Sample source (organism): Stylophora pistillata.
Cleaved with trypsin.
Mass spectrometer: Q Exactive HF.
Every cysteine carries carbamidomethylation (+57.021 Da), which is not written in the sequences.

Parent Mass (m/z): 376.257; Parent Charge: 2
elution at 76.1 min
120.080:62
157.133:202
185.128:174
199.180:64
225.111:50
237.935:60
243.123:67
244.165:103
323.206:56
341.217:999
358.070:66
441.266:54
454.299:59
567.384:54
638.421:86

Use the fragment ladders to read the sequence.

The precursor, m/z 376.257 with charge state 2+, has neutral mass 750.499 Da.

y ions, from the C-terminus, starting at water plus a proton (19.018):
y2 244.165: +225.147 = a gap, perhaps K + P
y3 341.217: +97.052 = P
y4 454.299: +113.082 = L/I
y5 567.384: +113.085 = L/I
y6 638.421: +71.037 = A
Last y ion to whole peptide (MH+): 113.09 = L/I

So far the sequence reads LALLP[gap 225.147], with masses in place of the unread parts. Any L could be I.

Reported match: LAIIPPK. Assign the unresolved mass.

PK weighs 225.148, for the gap of 225.147.
Peptide mass: 750.500 Da (calculated).

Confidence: 0.99
Explained peaks:
  157.133 a2
  185.128 b2
  244.165 y2
  323.206 y3-18
  341.217 y3
  454.299 y4
  567.384 y5
  638.421 y6